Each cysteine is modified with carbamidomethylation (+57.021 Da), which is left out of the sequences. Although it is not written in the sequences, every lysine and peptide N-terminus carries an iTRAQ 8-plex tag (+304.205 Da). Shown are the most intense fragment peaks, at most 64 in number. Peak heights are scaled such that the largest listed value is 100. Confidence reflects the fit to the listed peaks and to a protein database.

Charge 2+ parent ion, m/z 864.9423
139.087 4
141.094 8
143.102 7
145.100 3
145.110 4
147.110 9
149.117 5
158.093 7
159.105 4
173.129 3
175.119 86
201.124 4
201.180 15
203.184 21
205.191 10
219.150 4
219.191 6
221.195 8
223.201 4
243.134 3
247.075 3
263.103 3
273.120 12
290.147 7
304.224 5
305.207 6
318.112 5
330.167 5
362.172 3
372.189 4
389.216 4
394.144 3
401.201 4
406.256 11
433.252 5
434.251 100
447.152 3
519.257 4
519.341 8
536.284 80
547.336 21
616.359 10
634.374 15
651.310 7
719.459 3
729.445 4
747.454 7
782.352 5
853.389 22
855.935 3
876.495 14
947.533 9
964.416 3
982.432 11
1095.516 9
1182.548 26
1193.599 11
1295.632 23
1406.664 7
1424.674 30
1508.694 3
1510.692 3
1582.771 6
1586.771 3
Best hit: EISLEAMDFVDR [99%]
Error: -0.4 ppm
Matched intensity: 61%
Neutral mass: 1727.870 Da
Residues whose order the peaks leave open: none
Peak identities:
139.087 4 n/a
141.094 8 n/a
143.102 7 n/a
145.100 3 n/a
145.110 4 n/a
147.110 9 n/a
149.117 5 n/a
158.093 7 y1-17
159.105 4 n/a
173.129 3 internal IS-28
175.119 86 y1
201.124 4 internal IS
201.180 15 n/a
203.184 21 n/a
205.191 10 n/a
219.150 4 n/a
219.191 6 n/a
221.195 8 n/a
223.201 4 n/a
243.134 3 internal LE
247.075 3 internal MD
263.103 3 internal DF
273.120 12 y2-17
290.147 7 y2
304.224 5 n/a
305.207 6 n/a
318.112 5 internal AMD
330.167 5 internal SLE
362.172 3 internal DFV
372.189 4 y3-17
389.216 4 y3
394.144 3 internal MDF
401.201 4 internal SLEA
406.256 11 n/a
433.252 5 n/a
434.251 100 n/a
447.152 3 internal EAMD
519.257 4 y4-17
519.341 8 a2
536.284 80 y4
547.336 21 b2
616.359 10 b3-18
634.374 15 b3
651.310 7 y5
719.459 3 a4
729.445 4 b4-18
747.454 7 b4
782.352 5 y6
853.389 22 y7
855.935 3 precursor-18^2
876.495 14 b5
947.533 9 b6
964.416 3 y8-18
982.432 11 y8
1095.516 9 y9
1182.548 26 y10
1193.599 11 b8
1295.632 23 y11
1406.664 7 n/a
1424.674 30 n/a
1508.694 3 n/a
1510.692 3 n/a
1582.771 6 n/a
1586.771 3 n/a

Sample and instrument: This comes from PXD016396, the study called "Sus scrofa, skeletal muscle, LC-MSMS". The sample was sourced from Sus scrofa domesticus. Sample conditions: run type: fraction series; strain: Duroc x Landrace x Large White crossbred; material: longissimus dorsi skeletal muscle; multiplexed diets: control (1.31% lysine), lysine deficiency (0.83% lysine), lysine rescue, pooled reference; fraction: 10. Cleavage enzyme: trypsin. Setup: Orbitrap Fusion, HCD.